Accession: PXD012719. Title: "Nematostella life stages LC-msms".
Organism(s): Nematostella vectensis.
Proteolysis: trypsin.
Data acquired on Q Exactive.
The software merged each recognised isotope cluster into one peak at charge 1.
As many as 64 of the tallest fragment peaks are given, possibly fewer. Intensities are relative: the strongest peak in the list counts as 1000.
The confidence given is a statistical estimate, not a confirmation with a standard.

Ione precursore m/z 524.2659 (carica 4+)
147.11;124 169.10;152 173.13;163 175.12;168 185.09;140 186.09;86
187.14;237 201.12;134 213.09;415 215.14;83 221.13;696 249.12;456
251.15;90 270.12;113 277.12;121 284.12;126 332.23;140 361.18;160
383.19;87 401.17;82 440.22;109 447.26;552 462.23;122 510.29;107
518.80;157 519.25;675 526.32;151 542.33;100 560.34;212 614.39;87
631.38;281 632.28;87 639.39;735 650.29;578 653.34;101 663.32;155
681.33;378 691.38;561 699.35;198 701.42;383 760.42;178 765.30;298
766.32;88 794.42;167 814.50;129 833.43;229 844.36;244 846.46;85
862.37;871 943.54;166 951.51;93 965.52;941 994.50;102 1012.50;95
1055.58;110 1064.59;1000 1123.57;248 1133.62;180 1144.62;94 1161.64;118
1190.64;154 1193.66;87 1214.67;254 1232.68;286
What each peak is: y1 (175.12); int(APD) (284.12); y3 (361.18); int(PGLD) (383.19); y4 (462.23); y5 (519.25); y6-H2O (632.28); y6 (650.29); y8-H2O (844.36); y8 (862.37); b9 (965.52); b10 (1064.59); b11-NH3 (1144.62); b11 (1161.64); b12-H2O (1214.67); b12 (1232.68)
Candidate sequences:
#1 KHFIGPGLDVPAPDMGTGER - 99%
Elemental formula: C92H144N26O28S
Theoretical neutral mass: 2093.0364 Da
Precursor mass error: -0.9 ppm
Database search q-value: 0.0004
Protein's organism: Nematostella vectensis
Measured neutral mass: 2093.034 Da